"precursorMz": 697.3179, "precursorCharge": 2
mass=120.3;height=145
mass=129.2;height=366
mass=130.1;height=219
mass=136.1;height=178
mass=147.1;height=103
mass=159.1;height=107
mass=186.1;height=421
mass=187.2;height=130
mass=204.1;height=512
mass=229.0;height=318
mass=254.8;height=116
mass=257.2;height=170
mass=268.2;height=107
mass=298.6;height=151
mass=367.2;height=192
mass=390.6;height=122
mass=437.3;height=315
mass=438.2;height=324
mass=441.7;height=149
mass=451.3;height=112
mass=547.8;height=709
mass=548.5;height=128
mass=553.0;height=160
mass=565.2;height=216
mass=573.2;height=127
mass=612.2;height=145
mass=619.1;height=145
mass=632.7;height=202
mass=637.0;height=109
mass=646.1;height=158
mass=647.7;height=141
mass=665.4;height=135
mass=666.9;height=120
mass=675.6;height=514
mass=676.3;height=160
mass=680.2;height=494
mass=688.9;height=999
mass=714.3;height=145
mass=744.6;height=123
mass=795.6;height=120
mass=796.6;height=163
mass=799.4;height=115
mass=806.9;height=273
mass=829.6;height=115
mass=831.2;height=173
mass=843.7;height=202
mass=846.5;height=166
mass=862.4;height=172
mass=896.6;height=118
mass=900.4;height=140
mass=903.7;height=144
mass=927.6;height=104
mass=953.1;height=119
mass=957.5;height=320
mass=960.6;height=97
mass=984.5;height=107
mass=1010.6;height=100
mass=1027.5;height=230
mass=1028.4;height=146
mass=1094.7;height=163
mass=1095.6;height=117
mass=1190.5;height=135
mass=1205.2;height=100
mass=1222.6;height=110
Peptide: (carb)-GAGAHGWFEAYGK (0.80)
Assignments: y9(2+) 547.8; y2 204.1; b7 680.2; y2-H2O 186.1; y1-H2O 129.2; y4 438.2; y8 957.5; b3 229.0; b5 437.3; b10 1027.5; y3 367.2; imm Y 136.1; y9 1094.7; b10 isotope 1028.4; imm F 120.3; y6 714.3; y7 900.4; b11 1190.5; y9 isotope 1095.6; y11 1222.6; imm W 159.1; y1 147.1

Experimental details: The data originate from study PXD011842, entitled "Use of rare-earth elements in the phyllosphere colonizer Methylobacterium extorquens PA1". Organism of origin: Methylorubrum extorquens PA1. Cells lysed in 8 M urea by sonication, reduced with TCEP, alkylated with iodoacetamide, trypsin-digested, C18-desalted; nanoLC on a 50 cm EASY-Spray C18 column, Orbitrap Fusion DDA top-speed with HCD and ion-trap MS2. The sample: strain: PA1; material: bacterial cells; setting: in planta (Arabidopsis thaliana phyllosphere). Digestion was done with trypsin. Recorded with HCD fragmentation (instrument: Orbitrap Fusion). Fragment masses are of low resolution, good to about 0.5 m/z.